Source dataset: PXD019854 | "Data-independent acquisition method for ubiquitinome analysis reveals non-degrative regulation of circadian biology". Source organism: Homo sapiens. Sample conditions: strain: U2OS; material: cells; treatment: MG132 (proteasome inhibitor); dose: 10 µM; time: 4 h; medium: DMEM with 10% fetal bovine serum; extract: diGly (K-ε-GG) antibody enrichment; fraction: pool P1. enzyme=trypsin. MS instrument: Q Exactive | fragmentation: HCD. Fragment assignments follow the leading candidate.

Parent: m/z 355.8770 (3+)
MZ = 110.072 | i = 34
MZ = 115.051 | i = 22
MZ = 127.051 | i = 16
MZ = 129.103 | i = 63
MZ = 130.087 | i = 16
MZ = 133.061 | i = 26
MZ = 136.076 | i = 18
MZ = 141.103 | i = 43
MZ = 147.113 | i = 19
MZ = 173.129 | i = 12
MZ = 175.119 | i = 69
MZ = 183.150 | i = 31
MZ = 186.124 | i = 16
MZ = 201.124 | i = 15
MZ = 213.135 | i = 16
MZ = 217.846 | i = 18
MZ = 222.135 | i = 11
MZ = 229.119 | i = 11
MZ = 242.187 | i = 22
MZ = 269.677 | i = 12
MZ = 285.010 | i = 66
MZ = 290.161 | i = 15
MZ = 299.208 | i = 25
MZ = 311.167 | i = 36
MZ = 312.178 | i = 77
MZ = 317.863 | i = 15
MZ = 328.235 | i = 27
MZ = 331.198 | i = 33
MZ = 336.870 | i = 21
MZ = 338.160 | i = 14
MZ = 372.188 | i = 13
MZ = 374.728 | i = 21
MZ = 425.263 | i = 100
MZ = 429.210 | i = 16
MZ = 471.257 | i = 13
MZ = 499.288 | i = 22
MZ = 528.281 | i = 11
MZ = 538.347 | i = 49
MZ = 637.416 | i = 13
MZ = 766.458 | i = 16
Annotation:
175.119	y1
312.178	y2
425.263	y3
213.135	y3++
538.347	y4
269.677	y4++
637.416	y5
766.458	y6
336.870	y7+++
429.210	b3
528.281	b4
374.728	y6-H2O++
471.257	int. K(gg)EV
110.072	imm H
Top hit: GK(gg)EVIIHR
Confidence in the match: firm
Modified residues: a diglycine remnant of ubiquitin on K2
Elemental formula: C46H80N16O13
Monoisotopic mass: 1064.6091 Da
Precursor error: +0.1 ppm
Intensity explained: 43%
Cleavages seen: 7 of 7
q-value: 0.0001
Protein match: Selenoprotein N (SELENON, Q9NZV5)
Position in protein: 247-254
Organism: Homo sapiens
Neutral mass: 1064.609 Da
Order not shown by the fragments: none